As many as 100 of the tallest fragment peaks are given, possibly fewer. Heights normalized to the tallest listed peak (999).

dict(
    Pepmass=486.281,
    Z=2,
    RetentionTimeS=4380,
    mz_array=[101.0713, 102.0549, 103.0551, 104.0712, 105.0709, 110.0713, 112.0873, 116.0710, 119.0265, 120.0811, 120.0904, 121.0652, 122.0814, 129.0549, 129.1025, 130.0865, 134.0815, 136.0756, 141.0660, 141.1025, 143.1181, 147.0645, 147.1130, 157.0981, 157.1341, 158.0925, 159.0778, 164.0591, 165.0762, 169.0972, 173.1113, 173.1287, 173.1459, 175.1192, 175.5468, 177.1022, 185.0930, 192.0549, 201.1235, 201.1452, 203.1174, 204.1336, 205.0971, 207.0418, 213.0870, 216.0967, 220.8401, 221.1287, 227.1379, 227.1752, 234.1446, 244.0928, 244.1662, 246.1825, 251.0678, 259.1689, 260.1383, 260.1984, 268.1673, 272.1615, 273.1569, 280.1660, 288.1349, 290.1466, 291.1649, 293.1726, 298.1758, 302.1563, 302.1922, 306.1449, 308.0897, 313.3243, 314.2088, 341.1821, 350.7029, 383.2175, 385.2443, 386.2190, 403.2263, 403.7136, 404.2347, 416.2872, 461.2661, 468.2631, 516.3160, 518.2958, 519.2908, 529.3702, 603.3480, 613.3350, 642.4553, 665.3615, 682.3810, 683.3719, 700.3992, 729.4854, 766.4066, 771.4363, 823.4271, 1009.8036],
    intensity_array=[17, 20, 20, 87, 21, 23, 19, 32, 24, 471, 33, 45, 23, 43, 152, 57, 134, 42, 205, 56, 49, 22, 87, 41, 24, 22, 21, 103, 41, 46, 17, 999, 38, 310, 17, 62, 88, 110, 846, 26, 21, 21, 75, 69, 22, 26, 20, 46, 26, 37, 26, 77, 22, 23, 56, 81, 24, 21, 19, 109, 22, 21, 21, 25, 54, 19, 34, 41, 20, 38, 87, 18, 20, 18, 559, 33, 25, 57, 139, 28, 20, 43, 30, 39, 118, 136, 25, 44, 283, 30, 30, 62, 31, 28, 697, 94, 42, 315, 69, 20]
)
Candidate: SLAPSLLDR (99%)
Chemical formula: C42H74N12O14 | Calculated mass: 970.5447 Da | Share of listed intensity explained: 56% | Bonds covered: 7 of 8 | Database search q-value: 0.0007 | Protein match: Protein kish-A (TMEM167A, Q8TBQ9) | Residues whose order the peaks leave open: S1-L2
Fragment matches: 112.09 is immonium R-NH3, 141.10 is int AP-CO, 157.10 is int PS-CO, 158.09 is y1-NH3, 169.10 is int AP, 173.13 is a2, 175.12 is y1, 185.09 is int PS, 201.12 is b2, 227.18 is int LL, 244.17 is a3, 272.16 is b3, 280.17 is int PSL-H2O, 290.15 is y2, 293.17 is y5-H2O++, 298.18 is int PSL, 314.21 is int SLL, 350.70 is y6++, 386.22 is y7++, 403.23 is y3, 516.32 is y4, 603.35 is y5, 682.38 is y6-H2O, 683.37 is y6-NH3, 700.40 is y6, 771.44 is y7
Probably co-isolated: FGTFGGLGSK [z=2] - 147.11 is y1, 205.10 is b2, 234.14 is y2, 291.16 is y3, 306.14 is b3, 518.30 is y6, 665.36 is y7, 766.41 is y8, 823.43 is y9

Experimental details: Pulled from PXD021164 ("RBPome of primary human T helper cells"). The sample was obtained from Homo sapiens. Recorded for this sample: material: CD4+ T helper cells (TH0 culture); treatment: UV crosslinking; extract: oligo-dT RNA interactome capture eluate, RNase treated. Enzyme used for proteolysis: trypsin. For these measurements the instrument was Q Exactive HF and fragmentation was done by HCD.